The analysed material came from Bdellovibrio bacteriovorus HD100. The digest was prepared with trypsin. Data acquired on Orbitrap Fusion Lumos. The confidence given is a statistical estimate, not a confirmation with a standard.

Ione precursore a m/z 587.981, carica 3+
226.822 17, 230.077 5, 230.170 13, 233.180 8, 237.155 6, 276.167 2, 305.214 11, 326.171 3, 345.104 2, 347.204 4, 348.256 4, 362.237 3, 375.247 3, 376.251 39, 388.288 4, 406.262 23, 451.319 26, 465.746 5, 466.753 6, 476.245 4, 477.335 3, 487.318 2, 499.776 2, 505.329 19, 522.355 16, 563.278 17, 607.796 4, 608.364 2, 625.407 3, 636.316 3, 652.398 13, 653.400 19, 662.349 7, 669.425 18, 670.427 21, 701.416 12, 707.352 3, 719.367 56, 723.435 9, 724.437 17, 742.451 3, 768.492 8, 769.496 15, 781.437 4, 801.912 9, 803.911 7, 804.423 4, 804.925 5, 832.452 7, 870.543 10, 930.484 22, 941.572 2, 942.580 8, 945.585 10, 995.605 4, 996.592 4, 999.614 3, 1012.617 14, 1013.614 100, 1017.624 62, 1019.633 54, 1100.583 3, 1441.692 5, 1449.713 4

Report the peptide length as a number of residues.
It contains 14 residues.

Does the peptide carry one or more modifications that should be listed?
Yes, modified as follows: a TMTpro tag on the N-terminus.

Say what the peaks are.
719.367: y7, 376.251: b1, 930.484: b6, 563.278: y5, 701.416: b4, 305.214: cleaved tag, 662.349: y6, 832.452: y8, 347.204: y3, 348.256: a1, 476.245: y4, 636.316: y12-H2O^2, 326.171: int PLD, 1100.583: b8, 345.104: int DND, 276.167: y2

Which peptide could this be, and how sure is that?
[+304.2071]-APLDNDIGVSEATR, almost certain, 99%

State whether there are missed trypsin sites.
No missed sites.

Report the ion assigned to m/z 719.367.
The peak at m/z 719.367 is the ion y7, which here means the last 7 residues (GVSEATR), charge 1+.

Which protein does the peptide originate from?
Beta-galactosidase (lacZ, P00722, Escherichia coli), residues 788 to 801.

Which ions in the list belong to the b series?
b1, b4, b6 and b8.